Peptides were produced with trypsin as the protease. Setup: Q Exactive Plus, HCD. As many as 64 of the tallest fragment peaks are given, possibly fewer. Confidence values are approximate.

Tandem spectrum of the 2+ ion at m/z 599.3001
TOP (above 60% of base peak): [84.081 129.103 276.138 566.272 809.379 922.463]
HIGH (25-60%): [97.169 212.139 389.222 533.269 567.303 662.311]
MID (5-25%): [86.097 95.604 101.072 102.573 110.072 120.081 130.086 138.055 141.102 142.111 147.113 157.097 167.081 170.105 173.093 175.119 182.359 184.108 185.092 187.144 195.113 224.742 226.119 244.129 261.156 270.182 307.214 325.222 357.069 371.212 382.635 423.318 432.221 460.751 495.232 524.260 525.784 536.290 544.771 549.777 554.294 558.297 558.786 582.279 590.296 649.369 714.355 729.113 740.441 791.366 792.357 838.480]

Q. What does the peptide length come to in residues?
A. A total of 10 residues.

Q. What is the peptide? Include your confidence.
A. M(ox)KLFETGNNK (0.99)

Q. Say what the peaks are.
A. 84.081 imm. K-NH3; 86.097 imm. L/I; 120.081 imm. F; 129.103 y1-H2O; 130.086 y1-NH3; 147.113 y1; 212.139 b2-CH4SO; 244.129 y2-NH3; 261.156 y2; 276.138 b2; 325.222 b3-CH4SO; 371.212 b3-H2O; 389.222 b3; 432.221 y4; 525.784 y9++; 533.269 y5; 536.290 b4; 567.303 precursor-CH4SO++; 590.296 precursor-H2O++; 662.311 y6; 791.366 y7-H2O; 792.357 y7-NH3; 809.379 y7; 922.463 y8